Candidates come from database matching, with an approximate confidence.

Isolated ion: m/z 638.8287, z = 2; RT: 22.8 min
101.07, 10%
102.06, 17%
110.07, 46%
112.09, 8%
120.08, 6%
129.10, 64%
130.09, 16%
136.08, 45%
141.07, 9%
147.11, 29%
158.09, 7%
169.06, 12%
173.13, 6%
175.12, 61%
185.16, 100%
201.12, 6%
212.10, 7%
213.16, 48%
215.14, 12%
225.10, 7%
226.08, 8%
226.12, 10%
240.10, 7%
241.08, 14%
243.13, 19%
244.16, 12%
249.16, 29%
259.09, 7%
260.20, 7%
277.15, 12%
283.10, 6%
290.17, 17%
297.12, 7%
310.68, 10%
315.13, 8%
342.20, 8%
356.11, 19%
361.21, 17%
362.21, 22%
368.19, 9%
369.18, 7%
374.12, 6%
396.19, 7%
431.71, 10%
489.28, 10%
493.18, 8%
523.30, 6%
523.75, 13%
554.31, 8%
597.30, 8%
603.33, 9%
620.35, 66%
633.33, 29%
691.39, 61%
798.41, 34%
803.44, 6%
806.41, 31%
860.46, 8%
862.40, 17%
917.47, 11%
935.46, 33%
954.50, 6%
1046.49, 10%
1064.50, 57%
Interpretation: VLEEDAPGYKR, confident, 99%
Modified residues: none | Elemental formula: C56H89N15O19 | Monoisotopic mass: 1275.6459 Da | Error: -2.4 ppm | Backbone bonds with an ion: 7 of 10 | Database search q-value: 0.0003 | Species: Saccharomyces cerevisiae | Order not fixed by the main ion series: V1-L2, G8-K10
Labelled peaks:
imm(E) 102.06
imm(R-NH3) 112.09
imm(Y) 136.08
y1-NH3 158.09
y1 175.12
a2 185.16
b2 213.16
int LE-CO 215.14
int APG 226.12
int EE-H2O 241.08
int LE 243.13
int EE 259.09
y5++ 310.68
b3 342.20
int EED-H2O 356.11
int EED 374.12
y4 523.30
y9-H2O++ 523.75
y5-NH3 603.33
y5 620.35
y6 691.39
y7 806.41
y8 935.46
y9-H2O 1046.49
y9 1064.50

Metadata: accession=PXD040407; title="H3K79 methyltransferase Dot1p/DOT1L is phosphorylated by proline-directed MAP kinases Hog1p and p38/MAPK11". This one is from Saccharomyces cerevisiae. Recorded for this sample: material: purified Dot1p protein (gel band). Proteolytic enzyme: trypsin. Acquisition was done on Q Exactive HF.